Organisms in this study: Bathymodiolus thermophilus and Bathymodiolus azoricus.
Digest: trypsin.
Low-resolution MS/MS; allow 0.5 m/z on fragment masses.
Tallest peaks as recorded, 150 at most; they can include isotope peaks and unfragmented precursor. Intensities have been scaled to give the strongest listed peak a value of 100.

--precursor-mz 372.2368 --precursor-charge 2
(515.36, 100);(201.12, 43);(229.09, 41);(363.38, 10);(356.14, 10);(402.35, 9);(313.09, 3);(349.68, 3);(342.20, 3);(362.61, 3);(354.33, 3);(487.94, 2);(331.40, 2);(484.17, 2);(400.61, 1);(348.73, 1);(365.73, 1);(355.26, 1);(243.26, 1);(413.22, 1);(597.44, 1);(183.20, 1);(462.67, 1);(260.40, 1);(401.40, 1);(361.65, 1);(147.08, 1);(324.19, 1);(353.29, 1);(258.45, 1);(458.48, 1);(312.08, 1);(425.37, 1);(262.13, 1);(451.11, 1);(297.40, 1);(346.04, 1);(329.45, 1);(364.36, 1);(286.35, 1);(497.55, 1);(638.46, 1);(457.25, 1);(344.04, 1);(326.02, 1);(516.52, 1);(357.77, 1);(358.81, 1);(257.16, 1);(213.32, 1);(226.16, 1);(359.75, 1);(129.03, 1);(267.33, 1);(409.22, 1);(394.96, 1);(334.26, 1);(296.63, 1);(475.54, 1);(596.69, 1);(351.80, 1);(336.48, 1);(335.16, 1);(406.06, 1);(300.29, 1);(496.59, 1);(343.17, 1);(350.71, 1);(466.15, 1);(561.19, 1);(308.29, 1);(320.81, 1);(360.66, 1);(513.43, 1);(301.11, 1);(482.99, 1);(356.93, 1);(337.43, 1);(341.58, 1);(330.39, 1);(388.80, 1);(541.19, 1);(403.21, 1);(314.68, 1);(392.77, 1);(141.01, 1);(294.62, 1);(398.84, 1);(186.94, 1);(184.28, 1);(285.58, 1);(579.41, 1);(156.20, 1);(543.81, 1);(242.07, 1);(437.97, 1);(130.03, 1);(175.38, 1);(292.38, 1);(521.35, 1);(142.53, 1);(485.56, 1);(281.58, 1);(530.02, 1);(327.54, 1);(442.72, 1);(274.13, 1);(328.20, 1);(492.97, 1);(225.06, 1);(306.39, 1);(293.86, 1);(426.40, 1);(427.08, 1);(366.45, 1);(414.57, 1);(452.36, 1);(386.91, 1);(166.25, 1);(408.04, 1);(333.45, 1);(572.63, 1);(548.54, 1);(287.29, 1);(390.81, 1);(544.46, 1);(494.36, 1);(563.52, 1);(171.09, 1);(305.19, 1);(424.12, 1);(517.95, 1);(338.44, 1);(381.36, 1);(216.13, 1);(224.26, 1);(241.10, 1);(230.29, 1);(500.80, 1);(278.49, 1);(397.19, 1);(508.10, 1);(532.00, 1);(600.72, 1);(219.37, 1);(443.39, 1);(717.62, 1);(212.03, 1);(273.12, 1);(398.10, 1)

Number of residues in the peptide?
7 residues.

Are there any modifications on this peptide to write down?
Nope.

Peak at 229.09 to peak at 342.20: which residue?
The gap equals 113.11 and corresponds to leucine or isoleucine (L/I), which has a residue mass of 113.08.

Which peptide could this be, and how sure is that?
DILAALK
How sure: 95%

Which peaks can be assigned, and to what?
  515.36 y5+
  201.12 a2+
  229.09 b2+
  363.38 parent-H2O++
  402.35 y4+
  313.09 y3-H2O+
  342.20 b3+
  516.52 y5+ isotope
  403.21 y4+ isotope